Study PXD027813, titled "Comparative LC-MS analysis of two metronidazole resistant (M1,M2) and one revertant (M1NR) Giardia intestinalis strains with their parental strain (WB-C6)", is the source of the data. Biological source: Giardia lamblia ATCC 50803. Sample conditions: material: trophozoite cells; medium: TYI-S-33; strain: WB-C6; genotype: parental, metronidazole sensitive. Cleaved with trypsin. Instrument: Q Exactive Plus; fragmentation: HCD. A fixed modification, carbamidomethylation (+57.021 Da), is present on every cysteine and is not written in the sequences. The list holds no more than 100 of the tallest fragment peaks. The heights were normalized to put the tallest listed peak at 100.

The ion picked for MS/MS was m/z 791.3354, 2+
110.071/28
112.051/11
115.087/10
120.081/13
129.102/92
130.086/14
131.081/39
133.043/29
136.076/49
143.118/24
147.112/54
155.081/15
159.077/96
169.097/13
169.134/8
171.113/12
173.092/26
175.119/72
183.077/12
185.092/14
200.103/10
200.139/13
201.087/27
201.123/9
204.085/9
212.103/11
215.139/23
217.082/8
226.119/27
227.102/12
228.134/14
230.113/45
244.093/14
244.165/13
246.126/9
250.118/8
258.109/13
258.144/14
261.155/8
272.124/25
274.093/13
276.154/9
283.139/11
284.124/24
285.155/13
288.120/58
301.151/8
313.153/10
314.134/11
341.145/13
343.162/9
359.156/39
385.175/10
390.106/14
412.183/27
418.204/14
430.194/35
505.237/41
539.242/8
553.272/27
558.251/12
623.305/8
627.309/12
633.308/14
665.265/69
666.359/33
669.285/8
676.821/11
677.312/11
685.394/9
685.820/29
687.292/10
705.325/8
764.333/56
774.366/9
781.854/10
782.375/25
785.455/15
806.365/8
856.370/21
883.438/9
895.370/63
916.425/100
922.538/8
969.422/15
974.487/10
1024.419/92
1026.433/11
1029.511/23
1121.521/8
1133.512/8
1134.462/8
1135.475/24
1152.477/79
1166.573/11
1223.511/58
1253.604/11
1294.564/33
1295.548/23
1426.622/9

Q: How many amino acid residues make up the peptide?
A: 15 residues in total.

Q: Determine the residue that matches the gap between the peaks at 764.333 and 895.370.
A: Taking the difference yields 131.037, in agreement with methionine (M), residue mass 131.040.

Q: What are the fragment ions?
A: 159.08 b2; 1024.42 y9; 1152.48 y10; 175.12 y1; 665.27 y6; 895.37 y8; 1223.51 y11; 288.12 b3; 764.33 y7; 505.24 y5; 359.16 b4; 131.08 a2; 430.19 b5; 1294.56 y12; 133.04 immonium C(cam); 412.18 b5-H2O; 272.12 AEA internal; 418.20 y4; 244.09 GAD internal; 341.15 b4-H2O; 558.25 b6; 687.29 b7; 343.16 AEAA internal; 1134.46 y10-H2O; 669.29 b7-H2O

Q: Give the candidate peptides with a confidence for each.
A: {"SAEAAQEMVCSGADR": "very strong"}
Looks chimeric with: TGAVSHLPADDELEK [z=2] - 147.11 y1; 230.11 b3; 276.15 y2; 553.27 b6; 633.31 y5; 666.36 b7; 916.43 y8; 1029.51 y9; 1166.57 y10; 1253.60 y11